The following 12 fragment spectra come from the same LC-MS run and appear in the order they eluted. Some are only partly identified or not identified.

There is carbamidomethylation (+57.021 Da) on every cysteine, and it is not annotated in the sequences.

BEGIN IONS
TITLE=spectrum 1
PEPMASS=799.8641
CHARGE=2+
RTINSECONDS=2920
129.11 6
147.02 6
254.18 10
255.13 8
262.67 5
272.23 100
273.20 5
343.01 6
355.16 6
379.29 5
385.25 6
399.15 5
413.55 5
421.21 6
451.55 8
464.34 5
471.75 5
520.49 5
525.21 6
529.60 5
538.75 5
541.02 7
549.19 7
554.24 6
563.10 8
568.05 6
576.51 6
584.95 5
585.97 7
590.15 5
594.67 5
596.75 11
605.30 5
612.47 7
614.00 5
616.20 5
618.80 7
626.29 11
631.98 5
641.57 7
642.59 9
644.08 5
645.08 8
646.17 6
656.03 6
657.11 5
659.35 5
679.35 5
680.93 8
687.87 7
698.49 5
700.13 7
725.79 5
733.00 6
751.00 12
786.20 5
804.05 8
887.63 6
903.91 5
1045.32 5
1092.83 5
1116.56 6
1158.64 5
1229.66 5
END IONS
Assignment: PSSLTKTESNS[+79.9663]DPR [60%]; PSSLTKTES[+79.9663]NSDPR [20%]; PSSLTKT[+79.9663]ESNSDPR [10%]
Protein match: Polyamine transporter 4 (TPO4, Q12256); Measured neutral mass: 1597.714 Da
Matched peaks (first sequence):
ion	m/z
b3-H2O or y2-H2O	254.18
y2 or b3	272.23
b4	385.25
y4	554.24
b7-NH3	698.49
prec-H3PO4(2+)	751.00
y8-H3PO4	887.63
y10-H3PO4	1116.56

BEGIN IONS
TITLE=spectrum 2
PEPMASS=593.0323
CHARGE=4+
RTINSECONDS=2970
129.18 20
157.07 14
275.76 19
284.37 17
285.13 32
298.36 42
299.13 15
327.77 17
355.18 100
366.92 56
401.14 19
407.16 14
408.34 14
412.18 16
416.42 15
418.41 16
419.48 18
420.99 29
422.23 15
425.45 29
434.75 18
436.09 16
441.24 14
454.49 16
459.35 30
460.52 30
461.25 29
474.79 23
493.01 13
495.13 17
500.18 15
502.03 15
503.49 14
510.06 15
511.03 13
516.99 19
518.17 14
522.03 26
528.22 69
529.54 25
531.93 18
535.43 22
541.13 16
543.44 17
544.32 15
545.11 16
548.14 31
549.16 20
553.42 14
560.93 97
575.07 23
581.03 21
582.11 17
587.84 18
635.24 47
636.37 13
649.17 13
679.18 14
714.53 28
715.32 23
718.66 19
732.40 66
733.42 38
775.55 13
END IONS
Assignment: KRPTS[+79.9663]PSISGSGSGGNSPSSSAGAR [30%]; KRPTSPSISGSGSGGNS[+79.9663]PSSSAGAR [20%]; KRPTSPS[+79.9663]ISGSGSGGNSPSSSAGAR [15%]; KRPTSPSIS[+79.9663]GSGSGGNSPSSSAGAR [10%]; something unlisted [25%]
Measured neutral mass: 2368.100 Da
Matched peaks (first sequence):
ion	m/z
y1-H2O	157.07
b2	285.13
y8(2+)	366.92
b8-H3PO4(2+)	425.45
y5	461.25
y6	548.14
y7	635.24
y7 iso1	636.37
y8	732.40
y8 iso1	733.42

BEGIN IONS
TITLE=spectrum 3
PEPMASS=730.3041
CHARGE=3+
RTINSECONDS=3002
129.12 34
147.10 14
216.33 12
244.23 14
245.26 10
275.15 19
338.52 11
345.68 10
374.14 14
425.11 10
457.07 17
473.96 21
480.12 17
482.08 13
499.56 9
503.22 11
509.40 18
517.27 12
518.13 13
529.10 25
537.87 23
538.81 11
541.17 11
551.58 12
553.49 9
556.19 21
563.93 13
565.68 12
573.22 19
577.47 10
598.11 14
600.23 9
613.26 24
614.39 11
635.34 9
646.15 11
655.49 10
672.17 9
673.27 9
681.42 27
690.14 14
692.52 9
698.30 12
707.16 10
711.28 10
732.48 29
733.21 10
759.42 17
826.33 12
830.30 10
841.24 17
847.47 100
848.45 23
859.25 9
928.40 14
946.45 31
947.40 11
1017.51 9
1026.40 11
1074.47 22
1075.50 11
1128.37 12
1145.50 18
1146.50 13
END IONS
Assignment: KSEGDEES[+79.9663]DDAVDENDVKK [90%]; KS[+79.9663]EGDEESDDAVDENDVKK [5%]
Modified residues: phosphorylation on S8; Protein match: Protein STU1 (STU1, P38198); Measured neutral mass: 2187.890 Da; Stretches of unproven order: K1-D5, E7-D9, E14-V17
Matched peaks (first sequence):
ion	m/z
y1-H2O	129.12
y1	147.10
y2	275.15
y3 or a4	374.14
y8(2+)	473.96
b9-H3PO4(2+)	480.12
y9(2+)	509.40
b5	517.27
b9(2+)	529.10
b10-H3PO4(2+)	537.87
b11-H3PO4(2+)	573.22
b6	646.15
y6	732.48
y7	847.47
y7 iso1	848.45
b16-H3PO4(2+)	859.25
y8	946.45
y8 iso1	947.40
y9	1017.51
b11-H3PO4	1145.50
b11-H3PO4 iso1	1146.50

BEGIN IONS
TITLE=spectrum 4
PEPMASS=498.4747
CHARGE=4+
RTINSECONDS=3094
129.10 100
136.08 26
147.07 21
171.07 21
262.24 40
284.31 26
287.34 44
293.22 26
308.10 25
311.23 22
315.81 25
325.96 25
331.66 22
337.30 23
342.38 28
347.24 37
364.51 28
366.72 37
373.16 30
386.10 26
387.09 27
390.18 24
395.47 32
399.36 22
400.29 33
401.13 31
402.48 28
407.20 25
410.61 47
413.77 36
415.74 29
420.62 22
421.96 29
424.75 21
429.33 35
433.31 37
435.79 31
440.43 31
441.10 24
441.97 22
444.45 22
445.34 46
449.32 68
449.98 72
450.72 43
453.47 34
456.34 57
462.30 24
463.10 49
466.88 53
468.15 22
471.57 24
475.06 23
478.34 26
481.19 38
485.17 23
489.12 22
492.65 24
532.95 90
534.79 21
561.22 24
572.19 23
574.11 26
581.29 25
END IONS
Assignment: S[+79.9663]KTSAQM[+15.9949]PPPHENIDDK [40%]; SKTS[+79.9663]AQM[+15.9949]PPPHENIDDK [30%]; SKT[+79.9663]SAQM[+15.9949]PPPHENIDDK [25%]
Protein match: Ammonium transporter MEP2 (MEP2, P41948); Measured neutral mass: 1989.870 Da
Matched peaks (first sequence):
ion	m/z
y1-H2O	129.10
y1	147.07
y2	262.24
b6-H3PO4(2+)	293.22
b6(2+)	342.38
y9(2+)	532.95
b10(2+)	561.22

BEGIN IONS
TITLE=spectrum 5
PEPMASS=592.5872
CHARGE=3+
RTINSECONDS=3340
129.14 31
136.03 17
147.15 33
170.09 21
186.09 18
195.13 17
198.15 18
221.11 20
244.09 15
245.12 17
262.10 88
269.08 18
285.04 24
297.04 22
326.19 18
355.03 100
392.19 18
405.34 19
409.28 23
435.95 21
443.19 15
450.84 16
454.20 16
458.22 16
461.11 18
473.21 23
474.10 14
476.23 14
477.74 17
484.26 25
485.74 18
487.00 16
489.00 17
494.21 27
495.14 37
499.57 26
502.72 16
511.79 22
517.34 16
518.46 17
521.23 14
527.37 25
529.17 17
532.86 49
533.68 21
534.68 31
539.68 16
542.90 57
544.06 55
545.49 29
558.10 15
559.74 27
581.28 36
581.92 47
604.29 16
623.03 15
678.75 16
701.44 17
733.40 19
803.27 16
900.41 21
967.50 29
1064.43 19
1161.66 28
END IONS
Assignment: TS[+79.9663]AQM[+15.9949]PPPHENIDDK [70%]; T[+79.9663]SAQM[+15.9949]PPPHENIDDK [30%]
Protein match: Ammonium transporter MEP2 (MEP2, P41948); Measured neutral mass: 1774.740 Da
Matched peaks (first sequence):
ion	m/z
y1-H2O	129.14
y1	147.15
y2-H2O	244.09
y2-NH3	245.12
y2	262.10
b2	269.08
b7(2+)	405.34
y7(2+)	435.95
b9-H3PO4(2+) or y4-NH3	473.21
y8(2+)	484.26
b5-H3PO4	517.34
y9(2+)	532.86
y10(2+)	581.28
y5	604.29
y6	733.40
y8	967.50
y9	1064.43
y10	1161.66

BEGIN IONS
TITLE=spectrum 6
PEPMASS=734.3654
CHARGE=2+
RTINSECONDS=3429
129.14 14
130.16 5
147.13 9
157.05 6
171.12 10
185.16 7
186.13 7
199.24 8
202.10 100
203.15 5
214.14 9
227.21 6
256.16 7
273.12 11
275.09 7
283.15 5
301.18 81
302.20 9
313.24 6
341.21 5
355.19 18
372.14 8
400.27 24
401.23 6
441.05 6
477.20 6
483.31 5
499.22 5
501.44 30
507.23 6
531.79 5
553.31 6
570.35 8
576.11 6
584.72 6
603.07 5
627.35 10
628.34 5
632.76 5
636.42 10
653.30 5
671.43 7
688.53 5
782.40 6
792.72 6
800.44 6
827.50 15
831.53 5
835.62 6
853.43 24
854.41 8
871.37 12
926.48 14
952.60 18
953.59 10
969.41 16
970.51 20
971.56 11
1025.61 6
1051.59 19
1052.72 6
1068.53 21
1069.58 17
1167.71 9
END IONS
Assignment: SNVVVAETS[+79.9663]PEKK [55%]; SNVVVAET[+79.9663]SPEKK [40%]
Protein match: Nucleoporin NUP60 (NUP60, P39705); Measured neutral mass: 1466.716 Da
Matched peaks (first sequence):
ion	m/z
y1-H2O	129.14
y1	147.13
b2-NH3	185.16
b2	202.10
a3	273.12
y2	275.09
b3-H2O	283.15
b3	301.18
b4	400.27
b4 iso1	401.23
y4-H2O	483.31
b5	499.22
y4	501.44
b6-NH3	553.31
b8-H2O	782.40
y8-H3PO4	871.37
y8	969.41
y9-H3PO4	970.51
y9-H3PO4 iso1	971.56
y9-NH3	1051.59
y9-NH3 iso1	1052.72
y9	1068.53
y10	1167.71

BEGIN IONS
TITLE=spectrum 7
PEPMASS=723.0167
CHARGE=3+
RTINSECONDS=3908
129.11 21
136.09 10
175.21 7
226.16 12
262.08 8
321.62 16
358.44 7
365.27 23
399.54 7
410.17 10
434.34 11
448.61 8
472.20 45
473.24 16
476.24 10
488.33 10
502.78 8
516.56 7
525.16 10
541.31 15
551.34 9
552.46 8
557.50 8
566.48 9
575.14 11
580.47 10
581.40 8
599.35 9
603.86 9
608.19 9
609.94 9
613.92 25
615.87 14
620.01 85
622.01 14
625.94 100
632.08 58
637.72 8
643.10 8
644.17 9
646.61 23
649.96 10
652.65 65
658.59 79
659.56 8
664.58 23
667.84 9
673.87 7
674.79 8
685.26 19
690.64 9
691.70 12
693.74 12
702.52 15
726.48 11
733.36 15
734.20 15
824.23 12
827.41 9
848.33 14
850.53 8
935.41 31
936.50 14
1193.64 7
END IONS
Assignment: RHS[+79.9663]TTAIQGSISDSATTTPR [40%]; RHST[+79.9663]TAIQGSISDSATTTPR [30%]; RHSTT[+79.9663]AIQGSISDSATTTPR [20%]
Protein match: Protein ECM21 (ECM21, P38167); Measured neutral mass: 2166.028 Da
Matched peaks (first sequence):
ion	m/z
a1	129.11
y1	175.21
b8(2+)	488.33
b10-H2O(2+)	551.34
y5	575.14
prec-H3PO4(3+)	690.64
y7	733.36
b6	734.20
y8	848.33
y9	935.41
y9 iso1	936.50

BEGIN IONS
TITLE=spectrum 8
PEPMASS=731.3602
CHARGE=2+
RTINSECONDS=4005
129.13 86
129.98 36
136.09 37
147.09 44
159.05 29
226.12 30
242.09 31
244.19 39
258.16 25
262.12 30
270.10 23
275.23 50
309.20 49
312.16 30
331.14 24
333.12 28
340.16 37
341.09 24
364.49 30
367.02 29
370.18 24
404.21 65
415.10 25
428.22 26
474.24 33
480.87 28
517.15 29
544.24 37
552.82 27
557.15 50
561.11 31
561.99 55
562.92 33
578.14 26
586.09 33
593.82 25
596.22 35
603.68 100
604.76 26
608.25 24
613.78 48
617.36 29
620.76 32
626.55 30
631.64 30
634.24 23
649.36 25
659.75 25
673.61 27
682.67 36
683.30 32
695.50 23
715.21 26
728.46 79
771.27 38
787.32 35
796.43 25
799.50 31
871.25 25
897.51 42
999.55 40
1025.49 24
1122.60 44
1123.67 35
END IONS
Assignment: TGT[+79.9663]PQTFSSSIKK [95%]
Modified residues: phosphorylation on T3; Protein match: SAGA complex subunit SGF73 (SGF73, P53165); Measured neutral mass: 1460.706 Da; Stretches of unproven order: T1-G2, S8-I11
Matched peaks:
ion	m/z
y1-H2O	129.13
y1	147.09
b2	159.05
b3-H3PO4	242.09
y2-NH3	258.16
y2	275.23
a3	312.16
b3	340.16
y10-H2O(2+)	552.82
y10(2+)	561.99
y6	649.36
prec-H3PO4(2+)	682.67
b7-H3PO4	715.21
y7	796.43
y8	897.51
y9	1025.49
y10	1122.60
y10 iso1	1123.67

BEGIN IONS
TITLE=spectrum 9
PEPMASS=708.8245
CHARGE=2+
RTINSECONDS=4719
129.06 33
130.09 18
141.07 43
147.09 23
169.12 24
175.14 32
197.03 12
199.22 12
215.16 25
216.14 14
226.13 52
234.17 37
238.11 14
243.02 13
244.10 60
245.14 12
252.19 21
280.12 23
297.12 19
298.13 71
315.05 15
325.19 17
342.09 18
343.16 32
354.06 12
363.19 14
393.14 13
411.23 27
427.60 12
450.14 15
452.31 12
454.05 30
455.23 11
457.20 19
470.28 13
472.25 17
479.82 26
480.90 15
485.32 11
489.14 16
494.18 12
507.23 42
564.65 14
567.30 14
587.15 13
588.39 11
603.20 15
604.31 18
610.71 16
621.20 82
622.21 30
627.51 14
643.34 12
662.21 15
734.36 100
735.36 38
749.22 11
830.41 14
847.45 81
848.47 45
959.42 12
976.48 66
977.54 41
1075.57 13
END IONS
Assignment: SSS[+79.9663]VEIINGSESK [60%]; SS[+79.9663]SVEIINGSESK [20%]; S[+79.9663]SSVEIINGSESK [15%]
Protein match: Nuclear protein STH1/NPS1 (STH1, P32597); Measured neutral mass: 1415.634 Da
Matched peaks (first sequence):
ion	m/z
y1-H2O	129.06
y1 or a2	147.09
b2	175.14
y2	234.17
b3-H3PO4	244.10
b3	342.09
b4-H3PO4	343.16
y3	363.19
y4	450.14
b5-H3PO4	472.25
y5	507.23
y6	621.20
y6 iso1	622.21
y7	734.36
y7 iso1	735.36
y8-NH3	830.41
y8	847.45
y8 iso1	848.47
y9-NH3	959.42
y9	976.48
y9 iso1	977.54
y10	1075.57

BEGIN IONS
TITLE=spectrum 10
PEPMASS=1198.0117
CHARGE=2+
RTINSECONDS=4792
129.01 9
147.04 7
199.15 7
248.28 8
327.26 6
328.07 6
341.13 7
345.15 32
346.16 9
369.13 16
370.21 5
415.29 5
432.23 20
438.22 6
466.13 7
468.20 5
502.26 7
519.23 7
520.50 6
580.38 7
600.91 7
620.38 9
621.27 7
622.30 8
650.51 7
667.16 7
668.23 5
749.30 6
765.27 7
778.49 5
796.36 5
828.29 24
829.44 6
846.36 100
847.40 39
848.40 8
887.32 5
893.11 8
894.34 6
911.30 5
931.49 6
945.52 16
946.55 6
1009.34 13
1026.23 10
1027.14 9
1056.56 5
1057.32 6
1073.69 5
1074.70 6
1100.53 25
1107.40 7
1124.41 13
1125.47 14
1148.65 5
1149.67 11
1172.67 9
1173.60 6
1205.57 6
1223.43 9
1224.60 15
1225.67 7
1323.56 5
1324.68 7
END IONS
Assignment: SGSHS[+79.9663]NDEDDVVQVPETSSPTK [90%]; SGS[+79.9663]HSNDEDDVVQVPETSSPTK [5%]
Modified residues: phosphorylation on S5; Protein match: ATP-dependent helicase FUN30 (FUN30, P31380); Measured neutral mass: 2394.009 Da; Stretches of unproven order: S1-H4, S5-D7, E8-D9, V12-Q13
Matched peaks (first sequence):
ion	m/z
y1-H2O	129.01
y1	147.04
y2	248.28
y3-H2O	327.26
a4	341.13
y3	345.15
b4	369.13
b4 iso1	370.21
y4-NH3	415.29
y4	432.23
b5-H3PO4	438.22
y5-NH3	502.26
y5	519.23
y6	620.38
a6	622.30
b7-H3PO4	667.16
y7	749.30
b7	765.27
b8-H3PO4	796.36
y8	846.36
y8 iso1	847.40
b9-H3PO4	911.30
y9	945.52
y9 iso1	946.55
b9	1009.34
b10-H3PO4 or b19(2+)	1026.23
y10-NH3	1056.56
b10-NH3	1107.40
b10	1124.41
b11-H3PO4	1125.47
y11	1172.67
y11 iso1	1173.60
b11-H2O	1205.57
b11	1223.43
b12-H3PO4	1224.60
b12-H3PO4 iso1	1225.67

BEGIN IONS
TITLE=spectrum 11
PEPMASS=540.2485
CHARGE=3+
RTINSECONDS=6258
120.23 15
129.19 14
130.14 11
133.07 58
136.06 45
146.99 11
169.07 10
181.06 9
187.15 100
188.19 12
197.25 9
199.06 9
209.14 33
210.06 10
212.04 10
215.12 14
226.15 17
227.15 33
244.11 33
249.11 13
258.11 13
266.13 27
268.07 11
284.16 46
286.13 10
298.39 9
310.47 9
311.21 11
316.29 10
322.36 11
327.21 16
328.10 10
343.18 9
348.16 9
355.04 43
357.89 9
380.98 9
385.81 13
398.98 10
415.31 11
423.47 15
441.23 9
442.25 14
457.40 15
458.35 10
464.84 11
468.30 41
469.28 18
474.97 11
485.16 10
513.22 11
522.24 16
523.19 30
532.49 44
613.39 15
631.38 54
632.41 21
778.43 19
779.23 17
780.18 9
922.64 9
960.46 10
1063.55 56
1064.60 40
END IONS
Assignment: DQTIDS[+79.9663]TFYLAHK [60%]; DQTIDST[+79.9663]FYLAHK [35%]
Protein match: Protein NSG2 (NSG2, P53898); Measured neutral mass: 1617.724 Da
Matched peaks (first sequence):
ion	m/z
Imm-F	120.23
Imm-Y	136.06
y1	146.99
b2	244.11
y2-H2O	266.13
y2	284.16
y5(2+)	316.29
b3-H2O	327.21
y3	355.04
b4-NH3	441.23
y4	468.30
y8-H3PO4(2+)	474.97
y9-H3PO4(2+)	532.49
y5-H2O	613.39
y5	631.38
y5 iso1	632.41
y6	778.43
y9-H3PO4	1063.55
y9-H3PO4 iso1	1064.60

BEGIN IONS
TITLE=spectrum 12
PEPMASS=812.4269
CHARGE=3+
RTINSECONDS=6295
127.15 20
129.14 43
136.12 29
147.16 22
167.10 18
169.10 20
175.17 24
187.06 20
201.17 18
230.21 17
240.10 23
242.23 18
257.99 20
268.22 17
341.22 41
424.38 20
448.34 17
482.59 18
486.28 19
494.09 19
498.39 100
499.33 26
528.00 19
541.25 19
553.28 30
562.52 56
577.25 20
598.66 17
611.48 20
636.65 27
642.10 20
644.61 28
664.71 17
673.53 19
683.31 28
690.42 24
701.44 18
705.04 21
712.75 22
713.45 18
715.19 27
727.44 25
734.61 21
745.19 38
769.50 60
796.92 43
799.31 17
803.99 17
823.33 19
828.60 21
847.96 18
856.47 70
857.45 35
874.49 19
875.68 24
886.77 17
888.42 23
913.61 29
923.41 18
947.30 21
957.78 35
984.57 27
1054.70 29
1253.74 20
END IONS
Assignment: KIVSESTPAATES[+79.9663]PTSGTIPLIR [70%]; KIVSESTPAAT[+79.9663]ESPTSGTIPLIR [20%]
Protein match: SWR1-complex protein 3 (SWC3, P31376); Measured neutral mass: 2434.259 Da
Matched peaks (first sequence):
ion	m/z
y1	175.17
y3(2+)	201.17
b2	242.23
b3	341.22
y4	498.39
y4 iso1	499.33
y10(2+)	528.00
y11-H3PO4(2+)	562.52
y5 or y11(2+)	611.48
b6	644.61
b7-H2O	727.44
b7	745.19
y7	769.50
y16-H3PO4(2+) or y15(2+)	796.92
y8	856.47
y8 iso1	857.45
b9	913.61
y9	957.78
b10	984.57
y10	1054.70

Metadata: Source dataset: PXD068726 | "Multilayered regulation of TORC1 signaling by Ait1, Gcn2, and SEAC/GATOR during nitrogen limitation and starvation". Taxon: Saccharomyces cerevisiae. The study examines how the TORC1 regulators Ait1, Gcn2 and SEAC/GATOR tune TORC1 signalling in budding yeast as cells shift from glutamine to proline medium and then to complete nitrogen starvation. Phosphoproteomics, with total protein measured from the enrichment flow-through, is compared across mutant strains and nitrogen conditions. Proteins reduced/alkylated (TCEP, iodoacetamide), digested with LysC then trypsin, C18 desalted, phosphopeptides enriched with Ti(IV)-IMAC (flow-through kept for total protein); label-free LC-MS/MS on Orbitrap Fusion Lumos. Proteins were subjected to digestion with trypsin. Spectrometer: Orbitrap Fusion Lumos. Low-resolution MS/MS; allow 0.5 m/z on fragment masses.